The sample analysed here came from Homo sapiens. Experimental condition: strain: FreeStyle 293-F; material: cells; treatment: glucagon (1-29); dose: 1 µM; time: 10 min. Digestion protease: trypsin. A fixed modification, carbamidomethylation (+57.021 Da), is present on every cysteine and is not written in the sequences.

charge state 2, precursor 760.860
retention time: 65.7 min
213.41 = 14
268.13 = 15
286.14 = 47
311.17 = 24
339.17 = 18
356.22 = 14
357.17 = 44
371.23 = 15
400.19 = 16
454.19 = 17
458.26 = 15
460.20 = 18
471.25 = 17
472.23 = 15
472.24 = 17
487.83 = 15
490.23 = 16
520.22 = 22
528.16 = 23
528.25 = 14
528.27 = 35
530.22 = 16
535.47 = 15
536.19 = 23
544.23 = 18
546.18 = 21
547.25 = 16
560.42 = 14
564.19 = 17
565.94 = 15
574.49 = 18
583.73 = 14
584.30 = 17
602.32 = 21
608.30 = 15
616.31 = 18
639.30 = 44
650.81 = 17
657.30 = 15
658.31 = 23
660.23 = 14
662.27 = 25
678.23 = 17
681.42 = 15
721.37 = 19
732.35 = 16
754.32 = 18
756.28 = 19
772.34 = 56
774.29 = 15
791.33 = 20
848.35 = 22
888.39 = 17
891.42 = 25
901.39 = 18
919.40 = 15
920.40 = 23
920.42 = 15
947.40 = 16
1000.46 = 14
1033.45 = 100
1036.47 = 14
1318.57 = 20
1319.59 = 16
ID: LLEDGEDFNLGDAL
Estimated confidence: firm, 99%
Alternatives: none found
Mods: none
Bond coverage: 8 of 13
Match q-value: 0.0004
Protein: Keratin, type I cytoskeletal 18 (KRT18, P05783)
Location: 383-396
Neutral mass: 1519.705 Da
Termini: one end was not made by the enzyme
Order taken from the database: L1-E3, L10-D12, A13-L14
Ions assigned: y6 = 602.32; b3 = 356.22; b4 = 471.25; b5 = 528.27; b6 = 657.30; b7 = 772.34; b8 = 919.40; b9 = 1033.45; b12 = 1318.57; y4-H2O = 357.17; y6-H2O = 584.30; y7-NH3 = 732.35; b6-H2O = 639.30; b7-H2O = 754.32; b8-H2O = 901.39; int. LGD = 286.14; int. DFNL = 490.23